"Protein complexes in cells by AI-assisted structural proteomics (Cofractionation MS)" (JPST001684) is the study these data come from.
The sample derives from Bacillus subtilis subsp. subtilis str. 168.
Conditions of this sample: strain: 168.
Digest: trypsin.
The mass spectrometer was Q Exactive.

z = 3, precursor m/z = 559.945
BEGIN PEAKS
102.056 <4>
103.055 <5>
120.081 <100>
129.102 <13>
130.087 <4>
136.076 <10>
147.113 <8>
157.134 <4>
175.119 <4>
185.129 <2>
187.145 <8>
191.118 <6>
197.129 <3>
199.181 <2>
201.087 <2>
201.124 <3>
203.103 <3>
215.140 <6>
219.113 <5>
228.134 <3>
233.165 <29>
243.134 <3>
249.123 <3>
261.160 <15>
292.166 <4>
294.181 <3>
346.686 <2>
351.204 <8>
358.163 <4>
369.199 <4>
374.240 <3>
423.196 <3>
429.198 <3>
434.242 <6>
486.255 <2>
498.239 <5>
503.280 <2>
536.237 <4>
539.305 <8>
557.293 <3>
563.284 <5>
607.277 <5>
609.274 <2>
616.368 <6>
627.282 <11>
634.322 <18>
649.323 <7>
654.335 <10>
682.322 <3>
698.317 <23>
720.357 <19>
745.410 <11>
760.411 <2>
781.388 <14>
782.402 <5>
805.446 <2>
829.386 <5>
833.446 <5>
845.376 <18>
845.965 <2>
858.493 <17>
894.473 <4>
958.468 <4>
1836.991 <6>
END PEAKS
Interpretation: YKEDIALFAEM(+15.99)GFK
Posterior probability: 0.99
Calculated mass: 1676.8120 Da; Share of listed intensity explained: 70%; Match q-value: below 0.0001; Taxon: Bacillus subtilis; Measured neutral mass: 1676.813 Da
Peak identities: 102.056 = imm. E | 120.081 = imm. F | 129.102 = y1-H2O | 130.087 = y1-NH3 | 136.076 = imm. Y | 147.113 = y1 | 157.134 = int. IA-CO | 185.129 = int. IA | 191.118 = int. FA-CO | 201.087 = int. AE | 219.113 = int. FA | 233.165 = int. LF-CO | 261.160 = int. LF | 292.166 = b2 | 294.181 = y2 | 351.204 = y3 | 358.163 = int. EDI | 423.196 = y7 2+ | 429.198 = int. EDIA | 434.242 = y4-CH4SO | 486.255 = int. KEDI | 498.239 = y4 | 536.237 = b4 | 563.284 = y10-NH3 2+ | 609.274 = y5-H2O | 627.282 = y5 | 634.322 = y6-CH4SO | 649.323 = b5 | 698.317 = y6 | 720.357 = b6 | 781.388 = y7-CH4SO | 805.446 = a7 | 833.446 = b7 | 894.473 = y8-CH4SO | 958.468 = y8